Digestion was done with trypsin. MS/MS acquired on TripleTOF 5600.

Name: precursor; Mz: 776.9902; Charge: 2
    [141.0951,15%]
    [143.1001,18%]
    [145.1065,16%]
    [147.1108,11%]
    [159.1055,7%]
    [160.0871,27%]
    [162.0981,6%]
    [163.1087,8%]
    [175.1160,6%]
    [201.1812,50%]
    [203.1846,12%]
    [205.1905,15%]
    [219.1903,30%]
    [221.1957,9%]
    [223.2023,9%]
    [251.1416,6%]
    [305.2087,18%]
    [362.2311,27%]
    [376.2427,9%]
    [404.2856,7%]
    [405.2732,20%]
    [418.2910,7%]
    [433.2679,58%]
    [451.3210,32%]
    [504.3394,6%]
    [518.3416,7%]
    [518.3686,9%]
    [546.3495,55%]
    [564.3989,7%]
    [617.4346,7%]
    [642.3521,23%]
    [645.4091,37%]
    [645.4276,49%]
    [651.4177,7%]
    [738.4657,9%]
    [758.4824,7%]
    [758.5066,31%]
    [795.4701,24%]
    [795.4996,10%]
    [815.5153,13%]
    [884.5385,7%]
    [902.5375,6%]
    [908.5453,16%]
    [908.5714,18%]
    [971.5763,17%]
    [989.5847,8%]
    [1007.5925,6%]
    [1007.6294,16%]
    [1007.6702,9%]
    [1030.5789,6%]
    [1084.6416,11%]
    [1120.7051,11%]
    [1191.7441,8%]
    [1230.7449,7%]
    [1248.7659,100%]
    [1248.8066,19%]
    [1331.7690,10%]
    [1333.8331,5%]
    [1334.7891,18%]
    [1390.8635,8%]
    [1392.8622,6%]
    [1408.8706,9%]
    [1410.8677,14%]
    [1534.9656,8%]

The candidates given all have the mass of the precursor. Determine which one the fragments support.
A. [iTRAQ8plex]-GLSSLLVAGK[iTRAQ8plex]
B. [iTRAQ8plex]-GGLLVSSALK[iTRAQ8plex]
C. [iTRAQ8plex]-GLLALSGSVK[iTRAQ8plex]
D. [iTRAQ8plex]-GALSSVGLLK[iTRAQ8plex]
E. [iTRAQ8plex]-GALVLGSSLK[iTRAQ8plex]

Best fit: E
Matched b and y ions stand at 3 for A, 7 for B, 3 for C, 9 for D and 15 for E.

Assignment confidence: near certain
Ions assigned: 433.27 -> b2; 546.35 -> b3; 645.43 -> b4; 451.32 -> y1; 758.51 -> b5; 362.23 -> b1; 405.27 -> a2; 305.21 -> whole tag; 908.57 -> y6; 971.58 -> b8-H2O; 1007.63 -> y7; 815.52 -> b6; 1120.71 -> y8; 1084.64 -> b9-H2O; 795.50 -> y5; 738.47 -> y4; 518.37 -> a3; 989.58 -> b8; 1191.74 -> y9; 651.42 -> y3; 564.40 -> y2; 884.54 -> b7-H2O; 902.54 -> b7